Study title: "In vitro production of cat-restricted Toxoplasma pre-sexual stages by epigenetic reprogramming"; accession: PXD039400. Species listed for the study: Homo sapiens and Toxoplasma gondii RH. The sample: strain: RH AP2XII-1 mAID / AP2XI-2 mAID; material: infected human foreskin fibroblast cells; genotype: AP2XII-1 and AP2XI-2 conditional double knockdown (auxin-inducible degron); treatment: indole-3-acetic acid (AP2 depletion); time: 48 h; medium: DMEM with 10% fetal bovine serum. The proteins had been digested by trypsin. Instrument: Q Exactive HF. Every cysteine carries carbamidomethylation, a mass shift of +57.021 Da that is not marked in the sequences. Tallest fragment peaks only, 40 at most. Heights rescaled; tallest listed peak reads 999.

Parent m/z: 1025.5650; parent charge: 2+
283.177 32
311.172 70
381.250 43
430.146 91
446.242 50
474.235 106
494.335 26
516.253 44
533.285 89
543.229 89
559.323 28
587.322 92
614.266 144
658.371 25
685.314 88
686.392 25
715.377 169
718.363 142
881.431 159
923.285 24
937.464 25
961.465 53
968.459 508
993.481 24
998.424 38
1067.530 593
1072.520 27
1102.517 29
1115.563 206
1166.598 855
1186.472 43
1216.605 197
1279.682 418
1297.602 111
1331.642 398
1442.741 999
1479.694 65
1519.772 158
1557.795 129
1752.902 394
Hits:
#1 ILAPGGVYIVVSYGQPNFR, 99%
Formula: C97H148N24O25
Calculated monoisotopic mass: 2049.1047 Da
Order taken from the database: I1-A3, P4-V7, G14-Q15, P16-R19
Fragment matches:
533.285	y4
718.363	y6
881.431	y7
968.459	y8
1067.530	y9
1166.598	y10
1279.682	y11
1442.741	y12
1752.902	y16
516.253	y4-NH3
311.172	PGGV internal
474.235	PGGVY internal
587.322	PGGVYI internal
Probable second peptide in the scan: LPGLLIIDTPGHSSFTNLR/2 at m/z 1026.07, with b4 381.250, b5 494.335, y10 1115.563, y11 1216.605, y12 1331.642